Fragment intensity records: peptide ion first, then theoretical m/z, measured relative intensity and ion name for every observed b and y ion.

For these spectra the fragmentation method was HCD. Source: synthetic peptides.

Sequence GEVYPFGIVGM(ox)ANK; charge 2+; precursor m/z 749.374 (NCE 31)
147.11: 230 y1
187.07: 450 b2
261.16: 85 y2
286.14: 589 b3
332.19: 16 y3
449.20: 91 b4
479.23: 33 y4
525.28: 225 y10++
536.25: 128 y5
606.81: 70 y11++
635.32: 144 y6
656.34: 28 y12++
693.32: 5 b6
748.40: 999 y7
805.42: 189 y8
952.49: 64 y9
1049.54: 475 y10
1166.56: 10 b11
1212.61: 54 y11
1311.68: 4 y12
1351.64: 6 b13

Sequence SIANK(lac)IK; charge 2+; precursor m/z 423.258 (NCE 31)
147.11: 272 y1
201.12: 241 b2
260.20: 108 y2
272.16: 79 b3
379.74: 9 y6++
386.20: 279 b4
460.31: 74 y3
574.36: 117 y4
586.32: 13 b5
645.39: 999 y5
758.48: 25 y6

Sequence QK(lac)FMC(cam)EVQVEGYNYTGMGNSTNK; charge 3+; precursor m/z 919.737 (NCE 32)
131.08: 29 y2++
147.11: 160 y1
261.16: 288 y2
282.14: 4 y5++
304.15: 5 b4++
329.18: 425 b2
362.20: 246 y3
404.68: 3 y8++
449.24: 448 y4
476.25: 360 b3
498.22: 6 b7++
536.74: 15 y10++
563.28: 263 y5
593.76: 19 y11++
607.29: 453 b4
620.30: 787 y6
675.29: 19 y12++
704.82: 202 b11++
751.34: 363 y7
768.33: 163 y14++
808.36: 999 y8
817.86: 9 y15++
881.89: 21 y16++
896.36: 4 b6
909.41: 888 y9
931.42: 5 y17++
1072.47: 494 y10
1097.97: 3 b18++
1186.52: 531 y11
1215.01: 531 y21++
1222.56: 11 b9
1306.05: 5 b22++
1349.58: 93 y12
1406.60: 374 y13
1408.62: 47 b11
1535.64: 310 y14
1634.71: 51 y15

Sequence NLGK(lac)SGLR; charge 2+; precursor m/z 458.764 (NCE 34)
175.12: 109 y1
228.13: 96 b2
285.16: 13 b3
288.20: 14 y2
316.69: 11 y5++
345.20: 4 y6++
345.22: 54 y3
401.74: 9 y7++
432.26: 224 y4
632.37: 108 y5
689.39: 999 y6
802.48: 47 y7

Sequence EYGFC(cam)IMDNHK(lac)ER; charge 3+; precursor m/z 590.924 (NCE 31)
175.12: 439 y1
293.11: 78 b2
304.16: 187 y2
321.17: 102 y4++
350.13: 36 b3
378.19: 198 y5++
435.71: 157 y6++
501.23: 999 y7++
504.28: 313 y3
557.77: 581 y8++
641.34: 167 y4
739.83: 74 y11++
755.38: 270 y5
870.41: 407 y6
901.36: 9 b7
1001.45: 792 y7
1114.53: 107 y8

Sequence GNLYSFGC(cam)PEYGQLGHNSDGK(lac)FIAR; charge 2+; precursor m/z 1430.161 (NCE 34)
172.07: 522 b2
175.12: 408 y1
246.16: 132 y2
285.16: 507 b3
506.31: 236 y4
763.45: 999 y6
965.51: 248 y8
980.98: 118 y17++
1079.55: 430 y9
1216.61: 166 y10
1273.63: 511 y11
1386.71: 248 y12
1960.95: 141 y17

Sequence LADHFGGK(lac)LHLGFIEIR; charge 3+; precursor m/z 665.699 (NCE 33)
175.12: 175 y1
185.13: 64 b2
219.11: 7 b4++
288.20: 534 y2
300.16: 37 b3
339.20: 5 y5++
417.25: 54 y3
437.21: 148 b4
449.72: 18 b8++
492.78: 175 y8++
506.27: 8 b9++
530.33: 67 y4
549.33: 29 y9++
574.80: 280 b10++
584.28: 110 b5
631.34: 60 b11++
641.30: 25 b6
649.39: 20 y10++
659.85: 60 b12++
677.40: 119 y5
677.90: 68 y11++
698.33: 18 b7
706.41: 368 y12++
733.38: 60 b13++
734.42: 999 y6
779.94: 468 y13++
789.92: 23 b14++
847.50: 671 y7
854.45: 79 b15++
898.44: 258 b8
905.98: 65 y15++
941.50: 35 y16++
984.56: 346 y8
1011.53: 276 b9
1097.65: 97 y9
1148.58: 21 b10
1297.76: 9 y10
1354.78: 14 y11
1411.81: 51 y12
1558.87: 28 y13

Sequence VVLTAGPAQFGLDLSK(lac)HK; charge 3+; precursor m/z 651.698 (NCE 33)
147.11: 375 y1
199.14: 999 b2
284.17: 282 y2
312.23: 149 b3
484.29: 159 y3
558.81: 94 y9++
571.32: 238 y4
622.84: 100 y10++
658.35: 211 y11++
684.40: 325 y5
706.88: 625 y12++
735.39: 563 y13++
770.91: 162 y14++
799.43: 406 y6
821.43: 282 y15++
877.98: 153 y16++
912.51: 164 y7
969.54: 945 y8
1116.60: 846 y9
1244.66: 269 y10
1315.70: 203 y11
1412.75: 184 y12
1469.77: 136 y13
1469.80: 136 b15